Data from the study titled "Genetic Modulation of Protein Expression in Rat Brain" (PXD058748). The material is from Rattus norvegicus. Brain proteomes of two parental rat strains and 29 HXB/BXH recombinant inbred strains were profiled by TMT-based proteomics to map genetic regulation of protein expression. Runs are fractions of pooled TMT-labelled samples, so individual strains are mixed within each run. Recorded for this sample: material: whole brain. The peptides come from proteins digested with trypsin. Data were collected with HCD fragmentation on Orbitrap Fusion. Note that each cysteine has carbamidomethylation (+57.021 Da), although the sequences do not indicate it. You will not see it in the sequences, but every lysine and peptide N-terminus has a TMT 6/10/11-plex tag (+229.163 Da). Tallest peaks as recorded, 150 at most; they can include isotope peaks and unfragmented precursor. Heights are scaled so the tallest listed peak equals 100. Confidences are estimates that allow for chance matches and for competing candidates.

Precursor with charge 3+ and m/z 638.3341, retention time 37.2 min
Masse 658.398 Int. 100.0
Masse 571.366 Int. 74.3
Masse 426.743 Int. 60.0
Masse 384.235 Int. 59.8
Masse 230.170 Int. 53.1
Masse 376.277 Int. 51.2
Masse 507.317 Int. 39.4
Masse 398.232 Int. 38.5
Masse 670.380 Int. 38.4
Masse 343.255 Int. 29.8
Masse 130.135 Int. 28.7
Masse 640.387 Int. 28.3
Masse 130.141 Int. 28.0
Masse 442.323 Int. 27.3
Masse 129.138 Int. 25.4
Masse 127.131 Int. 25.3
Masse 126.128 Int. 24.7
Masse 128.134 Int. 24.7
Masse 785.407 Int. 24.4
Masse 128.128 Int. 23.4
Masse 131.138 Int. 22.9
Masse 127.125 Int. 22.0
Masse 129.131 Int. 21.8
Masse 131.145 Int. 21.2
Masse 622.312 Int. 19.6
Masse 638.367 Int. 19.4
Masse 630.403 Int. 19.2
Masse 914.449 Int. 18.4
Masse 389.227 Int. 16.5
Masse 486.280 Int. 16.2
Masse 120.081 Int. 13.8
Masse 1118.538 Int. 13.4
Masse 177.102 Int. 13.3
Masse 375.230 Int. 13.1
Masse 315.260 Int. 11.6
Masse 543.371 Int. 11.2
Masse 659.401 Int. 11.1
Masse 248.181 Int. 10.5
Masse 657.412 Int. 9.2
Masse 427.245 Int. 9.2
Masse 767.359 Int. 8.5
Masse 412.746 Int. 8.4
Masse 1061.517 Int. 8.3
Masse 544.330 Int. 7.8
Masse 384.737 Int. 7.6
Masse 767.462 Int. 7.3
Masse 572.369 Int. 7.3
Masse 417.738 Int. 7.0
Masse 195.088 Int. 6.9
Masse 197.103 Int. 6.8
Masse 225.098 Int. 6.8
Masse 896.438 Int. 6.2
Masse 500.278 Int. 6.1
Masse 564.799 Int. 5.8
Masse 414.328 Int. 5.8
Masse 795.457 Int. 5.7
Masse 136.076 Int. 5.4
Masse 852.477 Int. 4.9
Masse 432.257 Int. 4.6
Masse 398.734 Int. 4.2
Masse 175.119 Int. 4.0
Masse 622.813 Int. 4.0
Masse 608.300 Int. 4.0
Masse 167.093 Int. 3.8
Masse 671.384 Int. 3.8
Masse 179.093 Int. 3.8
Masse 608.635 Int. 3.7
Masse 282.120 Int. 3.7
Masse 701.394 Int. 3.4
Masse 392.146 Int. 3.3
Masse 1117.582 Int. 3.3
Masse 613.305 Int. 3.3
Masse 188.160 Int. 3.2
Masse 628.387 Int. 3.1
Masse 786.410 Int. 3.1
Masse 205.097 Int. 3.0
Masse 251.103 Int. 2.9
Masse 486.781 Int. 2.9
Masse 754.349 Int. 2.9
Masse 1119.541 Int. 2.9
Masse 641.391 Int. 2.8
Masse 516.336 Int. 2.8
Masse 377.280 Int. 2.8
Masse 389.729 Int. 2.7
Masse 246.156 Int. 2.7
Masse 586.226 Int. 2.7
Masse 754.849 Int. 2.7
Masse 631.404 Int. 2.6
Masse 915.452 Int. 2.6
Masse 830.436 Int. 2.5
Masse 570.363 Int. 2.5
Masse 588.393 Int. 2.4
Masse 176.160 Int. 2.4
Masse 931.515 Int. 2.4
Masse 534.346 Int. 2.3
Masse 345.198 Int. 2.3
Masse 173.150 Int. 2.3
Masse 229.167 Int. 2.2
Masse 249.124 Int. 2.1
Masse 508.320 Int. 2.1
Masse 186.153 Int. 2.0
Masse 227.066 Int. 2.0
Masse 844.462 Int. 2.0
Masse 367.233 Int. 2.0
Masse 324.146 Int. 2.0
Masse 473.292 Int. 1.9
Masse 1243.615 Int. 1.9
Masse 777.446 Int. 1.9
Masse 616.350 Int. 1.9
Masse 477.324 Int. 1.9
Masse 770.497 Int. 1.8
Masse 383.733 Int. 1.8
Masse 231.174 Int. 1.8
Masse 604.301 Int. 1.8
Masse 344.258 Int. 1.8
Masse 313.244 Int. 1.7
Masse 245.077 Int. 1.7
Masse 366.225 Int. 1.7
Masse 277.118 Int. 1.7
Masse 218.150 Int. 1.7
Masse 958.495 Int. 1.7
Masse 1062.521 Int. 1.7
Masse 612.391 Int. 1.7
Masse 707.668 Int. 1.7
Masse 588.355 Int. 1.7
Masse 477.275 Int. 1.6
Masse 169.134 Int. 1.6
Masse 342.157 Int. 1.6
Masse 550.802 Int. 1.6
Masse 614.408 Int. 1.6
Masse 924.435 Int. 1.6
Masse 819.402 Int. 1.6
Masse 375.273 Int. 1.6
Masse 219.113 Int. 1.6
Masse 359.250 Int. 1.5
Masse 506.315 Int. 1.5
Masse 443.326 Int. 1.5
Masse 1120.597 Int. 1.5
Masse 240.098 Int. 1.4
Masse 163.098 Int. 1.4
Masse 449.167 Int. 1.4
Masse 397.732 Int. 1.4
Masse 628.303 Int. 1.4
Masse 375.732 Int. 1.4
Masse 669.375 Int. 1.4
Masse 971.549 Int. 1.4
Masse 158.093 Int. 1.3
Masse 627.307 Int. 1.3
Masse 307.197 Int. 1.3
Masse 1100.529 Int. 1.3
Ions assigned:
376.28,y1 +K
507.32,y2 +M
670.38,y3 +Y
785.41,y4 +D
914.45,y5 +E
1061.52,y6 +F
1118.54,y7 +G
628.30,y8++ +H
343.26,b1 +L
442.32,b2 +V
571.37,b3 +E
658.40,b4 +S
795.46,b5 +H
398.23,b5++
852.48,b6 +G
426.74,b6++
500.28,b7++ +F
564.80,b8++ +E
1243.62,b9 +D
622.31,b9++
359.25,y1-NH3
896.44,y5-H2O
1100.53,y7-H2O
640.39,b4-H2O
777.45,b5-H2O
389.23,b5-H2O++
417.74,b6-H2O++
613.31,b9-H2O++
315.26,a1
414.33,a2
543.37,a3
630.40,a4
767.46,a5
167.09,int HG-CO
177.10,int GF-CO
195.09,int HG
197.10,int SH-CO
205.10,int GF
225.10,int SH
227.07,int ED-H2O
245.08,int ED
249.12,int FE-CO
277.12,int FE
282.12,int SHG
342.16,int HGF
392.15,int FED
449.17,int GFED
120.08,immonium F
136.08,immonium Y
230.17,cleaved tag
126.13,reporter ion
127.13,reporter ion
127.13,reporter ion
128.13,reporter ion
128.13,reporter ion
129.13,reporter ion
129.14,reporter ion
130.14,reporter ion
130.14,reporter ion
131.14,reporter ion
131.15,reporter ion
231.17,cleaved tag M+1
344.26,b1 M+1
377.28,y1 M+1
389.73,b5-H2O++ M+1
398.73,b5++ M+1
427.25,b6++ M+1
443.33,b2 M+1
508.32,y2 M+1
572.37,b3 M+1
622.81,b9++ M+1
631.40,a4 M+1
641.39,b4-H2O M+1
659.40,b4 M+1
671.38,y3 M+1
786.41,y4 M+1
915.45,y5 M+1
1062.52,y6 M+1
1119.54,y7 M+1
Proposed peptide: LVESHGFEDYMK (0.99)
PTMs: only the fixed ones | Monoisotopic mass: 1911.9806 Da | Error: -0.1 ppm | Share of listed intensity explained: 80% | Bonds covered: 11 of 11 | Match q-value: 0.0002 | Protein match: Fatty acid-binding protein 5 (Fabp5, P55053) | Protein positions: 13-24 | Taxon: Rattus norvegicus | Order taken from the database: none